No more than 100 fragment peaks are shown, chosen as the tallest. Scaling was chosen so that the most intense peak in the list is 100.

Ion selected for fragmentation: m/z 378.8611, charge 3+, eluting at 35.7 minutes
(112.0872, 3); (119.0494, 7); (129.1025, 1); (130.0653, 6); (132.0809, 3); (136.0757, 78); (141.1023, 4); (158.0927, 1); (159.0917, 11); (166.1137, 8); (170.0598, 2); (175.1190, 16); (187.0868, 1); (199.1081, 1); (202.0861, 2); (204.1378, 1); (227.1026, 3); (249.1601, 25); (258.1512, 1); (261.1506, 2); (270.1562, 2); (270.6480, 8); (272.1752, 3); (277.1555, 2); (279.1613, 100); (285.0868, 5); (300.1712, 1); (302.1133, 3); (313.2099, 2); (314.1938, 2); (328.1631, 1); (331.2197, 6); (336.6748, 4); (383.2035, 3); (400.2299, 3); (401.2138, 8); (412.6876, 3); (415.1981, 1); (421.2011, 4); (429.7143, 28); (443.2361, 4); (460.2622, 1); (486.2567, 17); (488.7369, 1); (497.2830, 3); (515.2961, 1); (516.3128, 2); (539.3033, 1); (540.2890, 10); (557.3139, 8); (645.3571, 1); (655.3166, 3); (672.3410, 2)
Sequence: YLWDPERR
Confidence in the match: 0.99
Modified residues: none; Precursor mass error: -0.3 ppm; Matched intensity: 87%; From protein: Protein ATP1B4 (ATP1B4, Q9UN42); Location: 92-99; Organism: Homo sapiens; Order not shown by the fragments: none
Labelled peaks:
immonium R-NH3: 112.0872
immonium Y: 136.0757
y1-NH3: 158.0927
immonium W: 159.0917
y2++: 166.1137
y1: 175.1190
int(PE-CO): 199.1081
int(PE): 227.1026
a2: 249.1601
y4-H2O++: 270.1562
y4-NH3++: 270.6480
int(LW-CO): 272.1752
b2: 277.1555
y4++: 279.1613
int(LW): 300.1712
int(WD): 302.1133
y2-H2O: 313.2099
y2-NH3: 314.1938
y5-NH3++: 328.1631
y2: 331.2197
y5++: 336.6748
int(PER): 383.2035
int(LWD): 415.1981
y6-NH3++: 421.2011
y6++: 429.7143
y3-NH3: 443.2361
y3: 460.2622
y7++: 486.2567
y4-H2O: 539.3033
y4-NH3: 540.2890
y4: 557.3139
y5-NH3: 655.3166
y5: 672.3410

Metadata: The sample was prepared from Homo sapiens. These are HCD spectra.